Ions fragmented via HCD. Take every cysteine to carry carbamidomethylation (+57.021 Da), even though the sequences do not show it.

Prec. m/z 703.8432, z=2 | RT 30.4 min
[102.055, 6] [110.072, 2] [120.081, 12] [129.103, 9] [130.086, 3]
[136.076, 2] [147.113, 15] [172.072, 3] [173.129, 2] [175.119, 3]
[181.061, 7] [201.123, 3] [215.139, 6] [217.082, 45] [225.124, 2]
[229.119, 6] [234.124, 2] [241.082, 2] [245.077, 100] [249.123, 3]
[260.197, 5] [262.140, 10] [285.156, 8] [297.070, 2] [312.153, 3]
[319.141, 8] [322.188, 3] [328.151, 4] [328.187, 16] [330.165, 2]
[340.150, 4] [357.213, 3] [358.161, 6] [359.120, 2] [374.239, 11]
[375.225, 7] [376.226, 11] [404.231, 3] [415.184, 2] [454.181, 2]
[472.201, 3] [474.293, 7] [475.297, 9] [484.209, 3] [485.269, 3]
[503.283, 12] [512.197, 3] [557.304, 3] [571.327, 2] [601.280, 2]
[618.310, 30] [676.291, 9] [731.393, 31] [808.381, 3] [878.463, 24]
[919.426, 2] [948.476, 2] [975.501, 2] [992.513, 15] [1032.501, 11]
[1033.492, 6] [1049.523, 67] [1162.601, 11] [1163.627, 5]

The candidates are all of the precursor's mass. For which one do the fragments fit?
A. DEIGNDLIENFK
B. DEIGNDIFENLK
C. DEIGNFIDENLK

Answer: C, DEIGNFIDENLK.

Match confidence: 99%
Ions assigned: 245.077 is b2, 1049.523 is y9, 217.082 is a2, 731.393 is y6, 618.310 is y5, 878.463 is y7, 992.513 is y8, 147.113 is y1, 503.283 is y4, 120.081 is F immonium, 1032.501 is y9-NH3, 374.239 is y3, 1162.601 is y10, 129.103 is y1-H2O, 676.291 is b6, 319.141 is internal GNF, 285.156 is internal IGN, 102.055 is E immonium, 229.119 is internal ID, 358.161 is b3, 260.197 is y2, 340.150 is b3-H2O, 472.201 is internal IDEN, 357.213 is y3-NH3, 172.072 is internal GN, 512.197 is b5-NH3, 130.086 is y1-NH3, 485.269 is y4-H2O, 201.123 is internal ID-CO, 601.280 is y5-NH3, 415.184 is b4, 359.120 is internal DEN, 330.165 is a3